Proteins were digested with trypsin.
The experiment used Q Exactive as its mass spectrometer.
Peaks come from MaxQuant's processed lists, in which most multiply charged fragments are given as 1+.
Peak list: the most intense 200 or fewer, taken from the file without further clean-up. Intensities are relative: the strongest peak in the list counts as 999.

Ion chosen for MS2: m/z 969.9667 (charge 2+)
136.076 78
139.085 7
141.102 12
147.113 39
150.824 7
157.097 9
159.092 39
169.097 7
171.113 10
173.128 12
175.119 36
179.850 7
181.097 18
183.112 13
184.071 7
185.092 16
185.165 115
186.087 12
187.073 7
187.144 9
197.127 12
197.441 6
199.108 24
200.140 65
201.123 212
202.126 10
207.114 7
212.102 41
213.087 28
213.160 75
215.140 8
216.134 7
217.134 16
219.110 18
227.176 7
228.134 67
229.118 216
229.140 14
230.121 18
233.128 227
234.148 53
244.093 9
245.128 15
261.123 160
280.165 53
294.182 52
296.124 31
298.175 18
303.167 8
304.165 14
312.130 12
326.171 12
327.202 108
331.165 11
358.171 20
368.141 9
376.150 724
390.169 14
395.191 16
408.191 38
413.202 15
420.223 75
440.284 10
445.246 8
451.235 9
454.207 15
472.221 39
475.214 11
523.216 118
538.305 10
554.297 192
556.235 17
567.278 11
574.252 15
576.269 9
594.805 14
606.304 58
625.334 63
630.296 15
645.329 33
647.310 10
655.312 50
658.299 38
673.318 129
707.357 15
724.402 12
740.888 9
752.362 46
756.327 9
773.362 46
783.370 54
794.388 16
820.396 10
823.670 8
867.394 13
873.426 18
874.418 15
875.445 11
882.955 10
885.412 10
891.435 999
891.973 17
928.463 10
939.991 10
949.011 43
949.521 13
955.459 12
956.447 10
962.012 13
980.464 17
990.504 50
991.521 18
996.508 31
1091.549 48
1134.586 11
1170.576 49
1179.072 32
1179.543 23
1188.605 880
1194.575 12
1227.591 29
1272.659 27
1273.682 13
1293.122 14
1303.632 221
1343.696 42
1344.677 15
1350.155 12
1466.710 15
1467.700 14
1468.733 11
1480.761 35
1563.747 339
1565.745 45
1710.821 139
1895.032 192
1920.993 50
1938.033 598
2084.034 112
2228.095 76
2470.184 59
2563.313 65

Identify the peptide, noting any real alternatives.
DLFPYDPTVPSTWWSK
ID confidence: secure, 99%

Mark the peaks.
136.076 (imm Y), 147.113 (y1), 157.097 (PS-28 internal), 159.092 (imm W), 171.113 (PT-28 internal), 181.097 (PT-18 internal), 185.092 (PS internal), 197.127 (VP internal), 199.108 (PT internal), 201.123 (a2), 202.126 (a2+i), 213.087 (DP internal), 216.134 (y2-18), 217.134 (FP-28 internal), 229.118 (b2), 230.121 (b2+i), 233.128 (PY-28 internal), 234.148 (y2), 245.128 (FP internal), 261.123 (PY internal), 280.165 (PTV-18 internal), 298.175 (PTV internal), 358.171 (b3-18), 376.150 (PYD internal), 408.191 (FPY internal), 413.202 (DPTV internal), 420.223 (y3), 472.221 (PSTW internal), 523.216 (FPYD internal), 574.252 (PYDPT internal), 594.805 (y10(2+)), 606.304 (y4), 658.299 (PSTWW internal), 673.318 (PYDPTV internal), 707.357 (y5), 794.388 (y6), 873.426 (y7-18), 874.418 (y7-17), 891.435 (y7), 990.504 (y8), 1091.549 (y9), 1188.605 (y10), 1303.632 (y11), 1466.710 (y12), 1563.747 (y13), 1710.821 (y14)

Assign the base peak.
The m/z 891.435 peak is y7, meaning the last 7 residues (PSTWWSK), charge 1+.

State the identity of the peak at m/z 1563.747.
The peak at m/z 1563.747 belongs to y13, i.e. the last 13 residues (PYDPTVPSTWWSK), charge 1+.

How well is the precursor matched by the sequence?
Computed m/z 969.9673, giving -0.6 ppm error.